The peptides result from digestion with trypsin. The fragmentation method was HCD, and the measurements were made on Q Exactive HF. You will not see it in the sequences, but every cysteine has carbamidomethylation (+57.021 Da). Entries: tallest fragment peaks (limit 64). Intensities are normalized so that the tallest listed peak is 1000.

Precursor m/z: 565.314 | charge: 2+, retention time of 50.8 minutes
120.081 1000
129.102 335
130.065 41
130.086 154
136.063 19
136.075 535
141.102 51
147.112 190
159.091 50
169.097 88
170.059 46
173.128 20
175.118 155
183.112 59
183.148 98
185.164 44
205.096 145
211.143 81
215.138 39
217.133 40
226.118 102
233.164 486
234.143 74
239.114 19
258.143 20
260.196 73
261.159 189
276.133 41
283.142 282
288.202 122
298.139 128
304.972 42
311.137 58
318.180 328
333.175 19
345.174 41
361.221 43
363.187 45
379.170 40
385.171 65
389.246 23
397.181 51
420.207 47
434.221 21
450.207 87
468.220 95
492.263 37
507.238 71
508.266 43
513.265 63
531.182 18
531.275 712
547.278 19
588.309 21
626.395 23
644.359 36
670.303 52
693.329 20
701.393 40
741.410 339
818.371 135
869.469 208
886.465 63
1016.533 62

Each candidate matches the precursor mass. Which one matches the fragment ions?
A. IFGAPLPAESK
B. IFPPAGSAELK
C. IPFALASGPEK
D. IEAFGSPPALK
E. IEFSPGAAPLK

It's A: IFGAPLPAESK.

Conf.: 99%
Assignments: 120.081 is imm(F), 129.102 is y1-H2O, 130.086 is y1-NH3, 141.102 is int AP-CO, 147.112 is y1, 169.097 is int AP, 183.148 is int PL-CO, 205.096 is int FG, 211.143 is int PL, 226.118 is int GAP, 233.164 is a2, 234.143 is y2, 261.159 is b2, 276.133 is int FGA, 298.139 is int PAE, 318.180 is b3, 345.174 is y3-H2O, 363.187 is y3, 385.171 is int PAES, 434.221 is y4, 513.265 is y5-H2O, 531.275 is y5, 644.359 is y6, 741.410 is y7, 869.469 is y9, 1016.533 is y10
Likely co-fragmented peptide: YFFYSSGEK, 2+, precursor 564.25. Ions: 311.137 is b2, 333.175 is y3, 420.207 is y4, 507.238 is y5, 670.303 is y6